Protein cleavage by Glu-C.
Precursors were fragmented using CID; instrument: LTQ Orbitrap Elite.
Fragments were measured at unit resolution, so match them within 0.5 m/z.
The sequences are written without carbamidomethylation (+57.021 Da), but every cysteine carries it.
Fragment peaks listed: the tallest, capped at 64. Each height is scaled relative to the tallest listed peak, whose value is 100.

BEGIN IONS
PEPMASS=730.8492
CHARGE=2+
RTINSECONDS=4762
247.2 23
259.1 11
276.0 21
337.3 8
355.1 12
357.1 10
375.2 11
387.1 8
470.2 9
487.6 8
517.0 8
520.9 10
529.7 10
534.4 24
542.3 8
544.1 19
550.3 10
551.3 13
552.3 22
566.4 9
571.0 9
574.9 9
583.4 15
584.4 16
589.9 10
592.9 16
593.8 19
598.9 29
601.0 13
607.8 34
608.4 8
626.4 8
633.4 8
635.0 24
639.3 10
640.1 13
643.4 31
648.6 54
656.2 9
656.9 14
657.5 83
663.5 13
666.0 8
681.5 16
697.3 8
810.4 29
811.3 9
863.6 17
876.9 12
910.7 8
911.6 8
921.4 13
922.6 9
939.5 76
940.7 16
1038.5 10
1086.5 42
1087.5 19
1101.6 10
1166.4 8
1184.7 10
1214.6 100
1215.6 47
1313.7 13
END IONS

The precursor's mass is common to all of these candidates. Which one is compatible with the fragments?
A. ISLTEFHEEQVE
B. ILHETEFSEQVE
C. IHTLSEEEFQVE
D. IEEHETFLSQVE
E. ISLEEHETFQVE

C fits best. Match counts for b and y ions: 9 for A, 8 for B, 13 for C, 9 for D and 11 for E.

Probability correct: 0.99
Annotation:
mz,ion
247.2,y2
375.2,y3
534.4,b5-H2O
552.3,b5
607.8,b10^2+
633.4,y5-H2O
657.5,b11^2+
663.5,b6-H2O
681.5,b6
810.4,b7
811.3,b7 M+1
921.4,b8-H2O
922.6,b8-H2O M+1
939.5,b8
1086.5,b9
1087.5,b9 M+1
1214.6,b10
1215.6,b10 M+1
1313.7,b11